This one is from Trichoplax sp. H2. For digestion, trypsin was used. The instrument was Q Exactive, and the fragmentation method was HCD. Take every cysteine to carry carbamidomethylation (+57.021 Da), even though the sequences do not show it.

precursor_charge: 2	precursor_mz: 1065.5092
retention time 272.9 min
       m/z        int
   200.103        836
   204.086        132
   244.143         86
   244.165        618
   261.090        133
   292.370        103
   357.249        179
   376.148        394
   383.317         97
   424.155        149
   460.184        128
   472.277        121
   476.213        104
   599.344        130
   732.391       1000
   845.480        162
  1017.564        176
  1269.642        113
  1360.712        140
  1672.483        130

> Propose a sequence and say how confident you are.
AQMEYFNTQTALPYDLPK
How sure: 99%
Also possible: n/a

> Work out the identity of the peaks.
b2 (200.10), y2 (244.17), int(ME) (261.09), y3 (357.25), int(PYD) (376.15), int(MEY) (424.16), b4 (460.18), y4 (472.28), y6 (732.39), y7 (845.48), y9 (1017.56), y12 (1360.71)

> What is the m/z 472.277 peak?
The identity of the m/z 472.277 peak is y4: the last 4 residues (DLPK), charge 1+.

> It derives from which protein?
Aminopeptidase (TRIADDRAFT_36517, B3S7T8, Trichoplax adhaerens), residues 243 to 260.

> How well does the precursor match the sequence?
Calculated m/z 1065.5142 implies an error of -4.7 ppm.

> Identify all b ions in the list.
b2 and b4.